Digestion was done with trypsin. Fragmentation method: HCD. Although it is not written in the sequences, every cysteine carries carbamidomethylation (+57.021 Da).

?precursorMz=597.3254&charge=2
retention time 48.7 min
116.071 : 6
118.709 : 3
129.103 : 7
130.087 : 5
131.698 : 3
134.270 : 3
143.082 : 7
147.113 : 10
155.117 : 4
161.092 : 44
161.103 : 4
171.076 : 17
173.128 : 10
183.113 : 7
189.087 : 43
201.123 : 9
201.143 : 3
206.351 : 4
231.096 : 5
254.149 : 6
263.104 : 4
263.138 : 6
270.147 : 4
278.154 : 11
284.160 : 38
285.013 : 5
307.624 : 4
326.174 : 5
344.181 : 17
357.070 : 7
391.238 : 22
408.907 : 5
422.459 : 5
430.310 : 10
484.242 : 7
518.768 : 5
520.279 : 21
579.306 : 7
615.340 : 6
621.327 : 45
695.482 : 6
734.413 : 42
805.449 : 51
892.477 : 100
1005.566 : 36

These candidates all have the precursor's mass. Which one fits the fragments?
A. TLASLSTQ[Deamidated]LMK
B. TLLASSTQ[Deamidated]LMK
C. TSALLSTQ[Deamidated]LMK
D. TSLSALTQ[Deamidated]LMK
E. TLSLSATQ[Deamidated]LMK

Option D, TSLSALTQ[Deamidated]LMK. The matched b and y ions number 5 for A, 5 for B, 7 for C, 10 for D and 6 for E.

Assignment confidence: very high, 99%
Labelled peaks: y8 at 892.477, y7 at 805.449, y5 at 621.327, a2 at 161.092, b2 at 189.087, y6 at 734.413, b3-H2O at 284.160, y9 at 1005.566, y3 at 391.238, y4 at 520.279, internal LTQ[Deamidated] at 344.181, b2-H2O at 171.076, y2 at 278.154, internal SL-CO at 173.128, y1 at 147.113, internal SL at 201.123, internal SL-H2O at 183.113, y1-H2O at 129.103, internal TQ[Deamidated] at 231.096, internal LTQ[Deamidated]-H2O at 326.174, y1-NH3 at 130.087